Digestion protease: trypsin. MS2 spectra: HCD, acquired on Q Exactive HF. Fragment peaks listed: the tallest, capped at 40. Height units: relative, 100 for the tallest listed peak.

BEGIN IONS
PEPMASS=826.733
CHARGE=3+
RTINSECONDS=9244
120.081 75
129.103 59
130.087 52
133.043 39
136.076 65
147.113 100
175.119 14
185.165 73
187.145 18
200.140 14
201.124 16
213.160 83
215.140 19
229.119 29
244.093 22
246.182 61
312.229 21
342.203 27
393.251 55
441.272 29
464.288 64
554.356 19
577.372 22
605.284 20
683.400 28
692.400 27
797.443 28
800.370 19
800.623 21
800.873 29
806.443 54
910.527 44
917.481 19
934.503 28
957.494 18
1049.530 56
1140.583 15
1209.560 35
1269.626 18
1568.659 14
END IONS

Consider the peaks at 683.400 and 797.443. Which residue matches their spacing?
The peaks are 114.043 apart, matching asparagine (N) with residue mass 114.043.

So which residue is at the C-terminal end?
Lysine, K.

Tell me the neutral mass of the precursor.
Subtract 1.00728 from the m/z and multiply the result by 3: 2477.177 Da.

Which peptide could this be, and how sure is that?
VLVELENIDDEC(+57.02)DQNDIAFVK
Estimated probability: 0.99
Alternatives: none close

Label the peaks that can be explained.
| m/z | ion |
|---|---|
| 147.11 | y1 |
| 246.18 | y2 |
| 393.25 | y3 |
| 464.29 | y4 |
| 577.37 | y5 |
| 692.40 | y6 |
| 806.44 | y7 |
| 934.50 | y8 |
| 1049.53 | y9 |
| 1209.56 | y10 |
| 605.28 | y10 2+ |
| 1568.66 | y13 |
| 213.16 | b2 |
| 312.23 | b3 |
| 441.27 | b4 |
| 554.36 | b5 |
| 683.40 | b6 |
| 797.44 | b7 |
| 910.53 | b8 |
| 1140.58 | b10 |
| 1269.63 | b11 |
| 129.10 | y1-H2O |
| 130.09 | y1-NH3 |
| 917.48 | y8-NH3 |
| 185.17 | a2 |
| 201.12 | int VE-CO |
| 229.12 | int VE |
| 244.09 | int EN |
| 342.20 | int LVE |
| 120.08 | imm(F) |
| 133.04 | imm(C(cam)) |

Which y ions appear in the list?
y1, y2, y3, y4, y5, y6, y7, y8, y9, y10 and y13.

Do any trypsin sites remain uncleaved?
Zero missed sites.

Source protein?
Thioredoxin domain-containing protein (A0A8R2DP23), residues 508 to 528 (other genes whose proteins hold it: 3).